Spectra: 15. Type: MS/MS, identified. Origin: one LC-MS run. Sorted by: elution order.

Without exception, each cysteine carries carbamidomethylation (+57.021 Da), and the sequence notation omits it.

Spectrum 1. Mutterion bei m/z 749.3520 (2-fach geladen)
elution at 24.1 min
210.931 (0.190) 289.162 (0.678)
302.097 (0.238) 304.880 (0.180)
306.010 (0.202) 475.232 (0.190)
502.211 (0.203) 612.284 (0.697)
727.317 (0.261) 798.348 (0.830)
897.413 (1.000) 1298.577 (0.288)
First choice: VTGEDVVADHADNR
Probability: 0.99
Modifications: none
Chemical formula: C60H96N20O25
Explained intensity: 83%
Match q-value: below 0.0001
Order not fixed by the main ion series: V1-D5, A11-D12, N13-R14
Fragment matches:
289.162,y2
302.097,GED internal
475.232,y4
502.211,b5
612.284,y5
727.317,y6
798.348,y7
897.413,y8

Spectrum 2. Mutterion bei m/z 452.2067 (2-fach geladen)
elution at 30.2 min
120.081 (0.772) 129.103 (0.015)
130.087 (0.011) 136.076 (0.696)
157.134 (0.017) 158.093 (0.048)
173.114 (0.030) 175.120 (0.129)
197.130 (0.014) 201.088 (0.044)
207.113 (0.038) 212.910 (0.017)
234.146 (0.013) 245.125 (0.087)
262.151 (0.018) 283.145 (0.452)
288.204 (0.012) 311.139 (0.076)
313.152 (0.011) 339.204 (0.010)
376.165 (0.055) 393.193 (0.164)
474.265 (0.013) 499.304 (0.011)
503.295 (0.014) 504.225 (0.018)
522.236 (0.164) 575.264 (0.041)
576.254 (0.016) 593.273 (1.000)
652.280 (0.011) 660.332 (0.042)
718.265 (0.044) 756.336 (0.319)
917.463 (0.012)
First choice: FYAEMSR
Probability: 0.99
Modifications: none
Chemical formula: C40H58N10O12S
Explained intensity: 92%
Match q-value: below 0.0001
Order not fixed by the main ion series: none
Fragment matches:
120.081,Imm-F
136.076,Imm-Y
158.093,y1-NH3
175.120,y1
201.088,AE internal
245.125,y2-NH3
262.151,y2
283.145,a2
311.139,b2
376.165,y3-NH3
393.193,y3
504.225,y4-H2O
522.236,y4
575.264,y5-H2O
576.254,y5-NH3
593.273,y5
756.336,y6

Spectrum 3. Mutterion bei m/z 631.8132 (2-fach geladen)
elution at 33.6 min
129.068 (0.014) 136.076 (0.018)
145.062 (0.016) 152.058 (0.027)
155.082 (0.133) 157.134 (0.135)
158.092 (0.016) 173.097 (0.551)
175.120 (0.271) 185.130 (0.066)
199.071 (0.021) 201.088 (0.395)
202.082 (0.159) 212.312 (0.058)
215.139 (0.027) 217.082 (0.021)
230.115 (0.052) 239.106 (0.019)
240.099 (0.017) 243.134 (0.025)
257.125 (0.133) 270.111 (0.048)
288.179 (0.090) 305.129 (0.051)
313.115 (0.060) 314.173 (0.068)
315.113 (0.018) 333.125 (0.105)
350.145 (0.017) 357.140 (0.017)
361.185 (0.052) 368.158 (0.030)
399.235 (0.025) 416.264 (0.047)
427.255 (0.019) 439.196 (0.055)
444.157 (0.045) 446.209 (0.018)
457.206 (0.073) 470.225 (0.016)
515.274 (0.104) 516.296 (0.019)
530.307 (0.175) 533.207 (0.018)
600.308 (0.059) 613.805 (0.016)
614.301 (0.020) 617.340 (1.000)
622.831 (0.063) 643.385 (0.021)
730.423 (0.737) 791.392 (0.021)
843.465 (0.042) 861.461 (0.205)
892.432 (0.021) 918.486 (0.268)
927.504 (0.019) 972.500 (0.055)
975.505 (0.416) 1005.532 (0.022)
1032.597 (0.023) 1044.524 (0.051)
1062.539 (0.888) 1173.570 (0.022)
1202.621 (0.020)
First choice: AESGGMISNQLR
Probability: 0.99
Modifications: none
Chemical formula: C50H87N17O19S
Explained intensity: 68%
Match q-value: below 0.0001
Order not fixed by the main ion series: A1-E2, Q10-L11
Fragment matches:
145.062,SG internal
158.092,y1-NH3
175.120,y1
199.071,ES-H2O internal
201.088,b2
202.082,SN internal
217.082,ES internal
270.111,b3-H2O
333.125,SGGM internal
399.235,y3-NH3
416.264,y3
446.209,MISN internal
530.307,y4
533.207,b6
600.308,y5-NH3
617.340,y5
730.423,y6
861.461,y7
918.486,y8
975.505,y9
1044.524,y10-H2O
1062.539,y10
1173.570,y11-H2O
Apparently also in the isolation window: QQLTTTLDADR [z=2] - b2 257.125, y3 361.185, y7 791.392, b9 972.500, y9 1005.532

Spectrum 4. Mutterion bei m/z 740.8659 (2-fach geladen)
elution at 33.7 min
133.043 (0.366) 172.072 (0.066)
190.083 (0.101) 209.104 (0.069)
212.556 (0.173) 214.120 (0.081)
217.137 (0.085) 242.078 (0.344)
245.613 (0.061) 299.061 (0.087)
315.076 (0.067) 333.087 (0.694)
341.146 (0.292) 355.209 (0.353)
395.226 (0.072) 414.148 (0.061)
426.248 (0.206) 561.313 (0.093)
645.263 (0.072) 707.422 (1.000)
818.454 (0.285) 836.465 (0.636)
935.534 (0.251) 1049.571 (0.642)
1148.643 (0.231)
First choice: DGCVNVEPALAHAK
Probability: 0.99
Modifications: only the fixed ones
Chemical formula: C62H101N19O21S
Explained intensity: 80%
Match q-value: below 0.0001
Order not fixed by the main ion series: D1-C3, P8-L10, H12-K14
Fragment matches:
133.043,Imm-C(cam)
209.104,AH internal
214.120,VN internal
315.076,b3-H2O
333.087,b3
355.209,y3
414.148,b4-H2O
426.248,y4
561.313,PALAHA internal
645.263,b6
707.422,y7
818.454,y8-H2O
836.465,y8
935.534,y9
1049.571,y10
1148.643,y11

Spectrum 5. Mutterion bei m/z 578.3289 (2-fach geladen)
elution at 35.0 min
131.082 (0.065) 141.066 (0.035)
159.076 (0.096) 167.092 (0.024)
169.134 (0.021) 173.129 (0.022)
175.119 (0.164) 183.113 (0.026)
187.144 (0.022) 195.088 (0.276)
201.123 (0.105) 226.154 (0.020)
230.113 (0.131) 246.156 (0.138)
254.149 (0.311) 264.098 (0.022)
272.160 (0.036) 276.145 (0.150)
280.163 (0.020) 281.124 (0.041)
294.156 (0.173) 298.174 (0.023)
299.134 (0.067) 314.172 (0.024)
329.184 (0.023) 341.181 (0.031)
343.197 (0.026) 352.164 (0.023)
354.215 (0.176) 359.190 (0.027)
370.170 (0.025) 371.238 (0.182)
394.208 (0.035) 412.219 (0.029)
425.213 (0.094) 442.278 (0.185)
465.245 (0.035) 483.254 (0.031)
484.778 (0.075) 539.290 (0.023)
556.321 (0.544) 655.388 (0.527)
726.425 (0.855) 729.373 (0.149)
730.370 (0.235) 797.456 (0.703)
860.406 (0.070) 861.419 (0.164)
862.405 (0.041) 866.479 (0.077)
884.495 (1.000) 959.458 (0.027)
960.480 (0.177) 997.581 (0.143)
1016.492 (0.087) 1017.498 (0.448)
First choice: GTLSAAVNAPVR
Probability: 0.99
Modifications: none
Chemical formula: C49H86N16O16
Explained intensity: 67%
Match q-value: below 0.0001
Order not fixed by the main ion series: G1-T2, P10-V11
Fragment matches:
131.082,a2
141.066,b2-H2O
159.076,b2
173.129,LS-CO internal
175.119,y1
183.113,LS-H2O internal
201.123,LS internal
230.113,SAA internal
254.149,b3-H2O
272.160,b3
329.184,SAAV internal
341.181,b4-H2O
343.197,LSAA internal
354.215,y3-NH3
359.190,b4
371.238,y3
412.219,b5-H2O
442.278,y4
483.254,b6-H2O
539.290,y5-NH3
556.321,y5
655.388,y6
726.425,y7
797.456,y8
866.479,y9-H2O
884.495,y9
997.581,y10

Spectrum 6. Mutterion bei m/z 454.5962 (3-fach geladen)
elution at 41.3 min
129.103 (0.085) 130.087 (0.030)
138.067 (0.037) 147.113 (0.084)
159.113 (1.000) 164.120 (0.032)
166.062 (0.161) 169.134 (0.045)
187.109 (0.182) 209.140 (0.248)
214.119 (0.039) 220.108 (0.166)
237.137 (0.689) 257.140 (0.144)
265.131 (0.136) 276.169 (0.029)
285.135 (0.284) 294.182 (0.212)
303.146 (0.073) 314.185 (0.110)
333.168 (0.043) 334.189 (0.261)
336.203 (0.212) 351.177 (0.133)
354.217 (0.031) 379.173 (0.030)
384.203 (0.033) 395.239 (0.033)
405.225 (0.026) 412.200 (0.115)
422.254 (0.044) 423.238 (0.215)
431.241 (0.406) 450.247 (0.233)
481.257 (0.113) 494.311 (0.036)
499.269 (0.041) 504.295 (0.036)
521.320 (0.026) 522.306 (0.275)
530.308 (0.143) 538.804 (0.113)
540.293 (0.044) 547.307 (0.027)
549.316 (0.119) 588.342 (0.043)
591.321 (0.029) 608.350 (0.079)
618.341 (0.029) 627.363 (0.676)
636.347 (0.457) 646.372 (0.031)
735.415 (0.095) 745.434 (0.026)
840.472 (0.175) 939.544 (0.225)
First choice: SVVHVNVPVHFK
Probability: 0.99
Modifications: none
Chemical formula: C64H100N18O15
Explained intensity: 85%
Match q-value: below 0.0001
Order not fixed by the main ion series: S1-V2
Fragment matches:
129.103,y1-H2O
130.087,y1-NH3
147.113,y1
159.113,a2
187.109,b2
209.140,VH-CO internal
214.119,VN internal
237.137,VH internal
257.140,HF-CO internal
285.135,HF internal
294.182,y2
314.185,y5++
334.189,PVH internal
336.203,VVH internal
351.177,HVN internal
384.203,VHF internal
395.239,a4
405.225,b4-H2O
423.238,b4
431.241,y3
450.247,VHVN internal
481.257,PVHF internal
494.311,a5
504.295,b5-H2O
522.306,b5
530.308,y4
538.804,y9++
588.342,y10++
608.350,a6
618.341,b6-H2O
627.363,y5
636.347,b6
735.415,b7
840.472,y7
939.544,y8

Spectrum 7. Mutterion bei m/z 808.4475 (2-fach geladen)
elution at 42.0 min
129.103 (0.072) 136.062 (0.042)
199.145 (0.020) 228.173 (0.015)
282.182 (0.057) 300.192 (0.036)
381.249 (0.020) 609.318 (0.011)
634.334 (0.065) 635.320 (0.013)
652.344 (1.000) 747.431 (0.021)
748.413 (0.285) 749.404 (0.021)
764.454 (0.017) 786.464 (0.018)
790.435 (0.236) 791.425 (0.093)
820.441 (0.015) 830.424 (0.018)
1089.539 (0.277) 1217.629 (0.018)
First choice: VVTVKPGDTMASLAAR
Probability: 0.90
Modifications: none
Chemical formula: C69H122N20O22S
Explained intensity: 19%
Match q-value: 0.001
Order not fixed by the main ion series: P6-D8, T9-R16
Fragment matches:
199.145,b2
282.182,b3-H2O
300.192,b3
381.249,b4-H2O
609.318,y12++
820.441,y8
1089.539,y11
1217.629,y12

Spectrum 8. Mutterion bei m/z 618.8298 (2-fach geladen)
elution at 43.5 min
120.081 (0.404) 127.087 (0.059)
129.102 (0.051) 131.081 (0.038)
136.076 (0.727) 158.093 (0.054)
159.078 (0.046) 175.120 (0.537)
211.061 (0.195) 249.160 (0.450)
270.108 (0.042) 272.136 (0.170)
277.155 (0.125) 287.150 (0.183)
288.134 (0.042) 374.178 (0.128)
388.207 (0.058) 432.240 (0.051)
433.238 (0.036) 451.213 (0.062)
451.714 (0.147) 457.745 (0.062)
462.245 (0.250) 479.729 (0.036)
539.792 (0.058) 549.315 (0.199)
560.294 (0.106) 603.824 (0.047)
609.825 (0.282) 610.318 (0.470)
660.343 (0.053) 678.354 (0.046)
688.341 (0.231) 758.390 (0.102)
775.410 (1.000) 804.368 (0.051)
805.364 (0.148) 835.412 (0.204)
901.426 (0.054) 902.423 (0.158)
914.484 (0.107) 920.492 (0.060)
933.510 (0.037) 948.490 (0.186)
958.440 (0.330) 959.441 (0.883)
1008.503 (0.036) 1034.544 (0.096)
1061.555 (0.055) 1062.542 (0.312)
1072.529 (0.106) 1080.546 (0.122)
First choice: ASFRPEFLNR
Probability: 0.99
Modifications: none
Chemical formula: C56H85N17O15
Explained intensity: 53%
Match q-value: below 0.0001
Order not fixed by the main ion series: A1-S2, F3-R4
Fragment matches:
120.081,Imm-F
131.081,a2
158.093,y1-NH3
159.078,b2
175.120,y1
272.136,y2-NH3
288.134,b3-H2O
388.207,y6++
457.745,y7-NH3++
462.245,b4
539.792,y8++
549.315,y4
609.825,p-H2O++
610.318,p-NH3++
660.343,y5-H2O
678.354,y5
688.341,b6
758.390,y6-NH3
775.410,y6
835.412,b7
914.484,y7-NH3
948.490,b8
1034.544,a9
1061.555,y8-NH3
1062.542,b9

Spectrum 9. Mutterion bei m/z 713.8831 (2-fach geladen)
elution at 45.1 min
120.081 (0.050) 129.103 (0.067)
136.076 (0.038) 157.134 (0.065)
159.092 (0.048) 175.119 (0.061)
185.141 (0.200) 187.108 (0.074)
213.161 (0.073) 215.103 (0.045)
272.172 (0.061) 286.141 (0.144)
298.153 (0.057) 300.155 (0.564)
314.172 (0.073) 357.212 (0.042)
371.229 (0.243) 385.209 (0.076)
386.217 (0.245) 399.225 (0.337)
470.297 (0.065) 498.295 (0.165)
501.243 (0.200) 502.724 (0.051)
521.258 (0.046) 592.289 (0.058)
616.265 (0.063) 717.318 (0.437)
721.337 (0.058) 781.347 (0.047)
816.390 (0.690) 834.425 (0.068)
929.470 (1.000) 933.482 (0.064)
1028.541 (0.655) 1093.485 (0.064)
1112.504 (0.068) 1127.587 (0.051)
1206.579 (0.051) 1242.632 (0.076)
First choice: LADVVIVTDDNPR
Probability: 0.99
Modifications: none
Chemical formula: C61H103N17O22
Explained intensity: 83%
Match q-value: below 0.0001
Order not fixed by the main ion series: L1-A2
Fragment matches:
157.134,a2
175.119,y1
187.108,DV-CO internal
213.161,VI internal
215.103,DV internal
272.172,y2
286.141,ADV internal
300.155,b3
314.172,DVV internal
371.229,a4
385.209,ADVV internal
386.217,y3
399.225,b4
470.297,a5
498.295,b5
501.243,y4
616.265,y5
717.318,y6
816.390,y7
929.470,y8
1028.541,y9
1242.632,y11

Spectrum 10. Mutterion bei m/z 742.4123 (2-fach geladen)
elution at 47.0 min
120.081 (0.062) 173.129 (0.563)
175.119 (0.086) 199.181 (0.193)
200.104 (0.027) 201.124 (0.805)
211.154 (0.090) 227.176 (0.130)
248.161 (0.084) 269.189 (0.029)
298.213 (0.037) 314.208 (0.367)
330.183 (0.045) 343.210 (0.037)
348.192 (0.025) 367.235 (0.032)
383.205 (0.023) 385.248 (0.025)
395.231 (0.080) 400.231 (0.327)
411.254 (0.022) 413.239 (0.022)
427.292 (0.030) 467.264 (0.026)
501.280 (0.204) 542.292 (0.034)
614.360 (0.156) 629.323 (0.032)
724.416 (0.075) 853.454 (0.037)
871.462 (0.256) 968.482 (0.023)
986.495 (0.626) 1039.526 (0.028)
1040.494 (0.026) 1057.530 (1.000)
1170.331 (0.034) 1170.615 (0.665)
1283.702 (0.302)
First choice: TVILADEQLTGPAR
Probability: 0.99
Modifications: none
Chemical formula: C64H110N18O22
Explained intensity: 90%
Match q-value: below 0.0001
Order not fixed by the main ion series: T1-V2, E7-Q8, P12-A13
Fragment matches:
173.129,a2
175.119,y1
199.181,IL-CO internal
201.124,b2
227.176,IL internal
298.213,ILA internal
314.208,b3
343.210,y3
383.205,y4-NH3
400.231,y4
413.239,ILAD internal
427.292,b4
501.280,y5
614.360,y6
724.416,y7-H2O
853.454,y8-H2O
871.462,y8
968.482,y9-H2O
986.495,y9
1039.526,y10-H2O
1040.494,y10-NH3
1057.530,y10
1170.615,y11
1283.702,y12

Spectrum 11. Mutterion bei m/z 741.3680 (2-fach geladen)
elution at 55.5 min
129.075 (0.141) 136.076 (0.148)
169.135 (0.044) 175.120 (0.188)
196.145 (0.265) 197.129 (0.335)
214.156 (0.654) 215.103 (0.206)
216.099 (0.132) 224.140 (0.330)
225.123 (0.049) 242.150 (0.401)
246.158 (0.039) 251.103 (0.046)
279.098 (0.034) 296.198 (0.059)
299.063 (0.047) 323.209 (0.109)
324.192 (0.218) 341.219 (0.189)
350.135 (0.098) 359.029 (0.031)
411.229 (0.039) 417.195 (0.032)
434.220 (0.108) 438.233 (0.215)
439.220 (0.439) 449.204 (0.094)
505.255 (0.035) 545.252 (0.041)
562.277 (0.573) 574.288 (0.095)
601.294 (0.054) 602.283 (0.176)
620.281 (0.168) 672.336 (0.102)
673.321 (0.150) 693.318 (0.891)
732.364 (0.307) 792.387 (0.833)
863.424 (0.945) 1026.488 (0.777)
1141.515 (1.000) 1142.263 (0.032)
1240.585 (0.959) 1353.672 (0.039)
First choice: QLVDYAVMGAGMAR
Probability: 0.99
Modifications: none
Chemical formula: C63H104N18O19S2
Explained intensity: 88%
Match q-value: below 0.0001
Order not fixed by the main ion series: G11-M12
Fragment matches:
136.076,Imm-Y
175.120,y1
214.156,a2
215.103,VD internal
224.140,b2-H2O
225.123,b2-NH3
242.150,b2
246.158,y2
251.103,DY-CO internal
279.098,DY internal
323.209,b3-H2O
324.192,b3-NH3
341.219,b3
350.135,DYA internal
417.195,y4-NH3
434.220,y4
438.233,b4-H2O
439.220,b4-NH3
449.204,VDYA internal
505.255,y5
545.252,y6-NH3
562.277,y6
601.294,b5-H2O
602.283,b5-NH3
672.336,b6-H2O
673.321,b6-NH3
693.318,y7
732.364,p-H2O++
792.387,y8
863.424,y9
1026.488,y10
1141.515,y11
1240.585,y12
1353.672,y13

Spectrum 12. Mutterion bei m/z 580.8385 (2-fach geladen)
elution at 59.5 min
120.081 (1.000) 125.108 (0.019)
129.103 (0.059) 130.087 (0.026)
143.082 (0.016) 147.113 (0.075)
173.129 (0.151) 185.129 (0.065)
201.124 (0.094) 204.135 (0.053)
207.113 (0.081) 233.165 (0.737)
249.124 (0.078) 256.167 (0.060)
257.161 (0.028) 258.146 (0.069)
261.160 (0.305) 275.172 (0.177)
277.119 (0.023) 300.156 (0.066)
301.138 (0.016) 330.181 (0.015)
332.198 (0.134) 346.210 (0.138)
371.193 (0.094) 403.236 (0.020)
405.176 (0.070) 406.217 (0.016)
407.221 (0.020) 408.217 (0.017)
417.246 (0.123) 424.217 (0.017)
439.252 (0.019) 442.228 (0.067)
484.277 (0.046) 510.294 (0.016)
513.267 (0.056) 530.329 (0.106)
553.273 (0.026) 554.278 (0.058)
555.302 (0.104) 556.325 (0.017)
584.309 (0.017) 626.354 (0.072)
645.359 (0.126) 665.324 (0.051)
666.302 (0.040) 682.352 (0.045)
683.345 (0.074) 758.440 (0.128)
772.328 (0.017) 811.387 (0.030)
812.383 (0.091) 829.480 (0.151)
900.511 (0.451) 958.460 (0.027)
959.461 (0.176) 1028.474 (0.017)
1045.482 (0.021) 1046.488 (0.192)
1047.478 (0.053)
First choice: FLAALDLAAAGK
Probability: 0.99
Modifications: none
Chemical formula: C54H89N13O15
Explained intensity: 68%
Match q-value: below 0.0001
Order not fixed by the main ion series: F1-L2
Fragment matches:
120.081,Imm-F
129.103,y1-H2O
130.087,y1-NH3
143.082,AA internal
147.113,y1
185.129,LA internal
204.135,y2
233.165,a2
256.167,LAA internal
257.161,y3-H2O
258.146,y3-NH3
261.160,b2
275.172,y3
300.156,ALD internal
332.198,b3
346.210,y4
371.193,AALD internal
403.236,b4
417.246,y5
530.329,y6
645.359,y7
758.440,y8
829.480,y9
900.511,y10

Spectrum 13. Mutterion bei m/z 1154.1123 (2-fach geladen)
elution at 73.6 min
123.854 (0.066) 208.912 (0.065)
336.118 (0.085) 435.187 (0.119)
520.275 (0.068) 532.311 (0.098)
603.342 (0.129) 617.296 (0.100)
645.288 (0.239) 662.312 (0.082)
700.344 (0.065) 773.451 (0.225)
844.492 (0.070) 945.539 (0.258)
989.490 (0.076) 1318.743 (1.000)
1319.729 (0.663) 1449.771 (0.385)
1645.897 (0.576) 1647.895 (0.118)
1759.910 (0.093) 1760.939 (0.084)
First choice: VGYDLNPVMPYLTAGIAGSQIK
Probability: 0.90
Modifications: none
Chemical formula: C105H167N25O31S
Explained intensity: 74%
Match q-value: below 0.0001
Order not fixed by the main ion series: V1-D4, P7-V8, P10-L12, G15-I16, G18-K22
Fragment matches:
336.118,GYD internal
435.187,b4
532.311,y5
603.342,y6
645.288,b6-NH3
662.312,b6
773.451,y8
844.492,y9
945.539,y10
989.490,b9
1318.743,y13
1449.771,y14
1645.897,y16
1759.910,y17

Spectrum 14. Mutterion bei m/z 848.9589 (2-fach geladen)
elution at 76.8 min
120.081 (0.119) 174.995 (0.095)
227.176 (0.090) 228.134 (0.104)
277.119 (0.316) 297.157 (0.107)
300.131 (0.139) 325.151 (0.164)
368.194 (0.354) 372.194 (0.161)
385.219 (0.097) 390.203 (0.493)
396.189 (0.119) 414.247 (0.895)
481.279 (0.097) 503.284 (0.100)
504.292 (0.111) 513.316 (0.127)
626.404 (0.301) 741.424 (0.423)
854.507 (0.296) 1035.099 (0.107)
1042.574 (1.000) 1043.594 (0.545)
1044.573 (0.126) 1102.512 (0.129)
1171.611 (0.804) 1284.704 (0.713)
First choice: AGNGLLEGMLDLVPAAR
Probability: 0.99
Modifications: none
Chemical formula: C73H125N21O23S
Explained intensity: 60%
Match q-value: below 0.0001
Order not fixed by the main ion series: A1-G4, G8-M9, P14-R17
Fragment matches:
227.176,LL internal
300.131,b4
396.189,b5-NH3
414.247,y4
513.316,y5
626.404,y6
741.424,y7
854.507,y8
1042.574,y10
1171.611,y11
1284.704,y12

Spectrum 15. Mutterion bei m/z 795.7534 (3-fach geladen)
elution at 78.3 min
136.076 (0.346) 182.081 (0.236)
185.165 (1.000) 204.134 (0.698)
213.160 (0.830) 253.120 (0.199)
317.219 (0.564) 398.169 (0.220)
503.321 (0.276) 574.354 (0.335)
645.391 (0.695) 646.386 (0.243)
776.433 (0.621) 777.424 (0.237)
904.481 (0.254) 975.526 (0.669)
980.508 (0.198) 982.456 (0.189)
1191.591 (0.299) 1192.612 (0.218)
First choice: LVEAYYALGLTSEAQMAASVLGK
Probability: 0.99
Modifications: none
Chemical formula: C107H173N25O34S
Explained intensity: 84%
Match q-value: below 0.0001
Order not fixed by the main ion series: L1-V2, E3-G9, L10-T11, S12-E13, S19-V20, G22-K23
Fragment matches:
136.076,Imm-Y
185.165,a2
204.134,y2
213.160,b2
317.219,y3
398.169,AYY internal
503.321,y5
574.354,y6
645.391,y7
776.433,y8
904.481,y9
975.526,y10
980.508,b9
1191.591,y12

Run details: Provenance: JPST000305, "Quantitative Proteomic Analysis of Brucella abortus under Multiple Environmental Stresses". The sample was prepared from Brucella abortus. Recorded for this sample: strain: 104-M; material: cells. Proteolysis: trypsin. Data were collected on Q Exactive.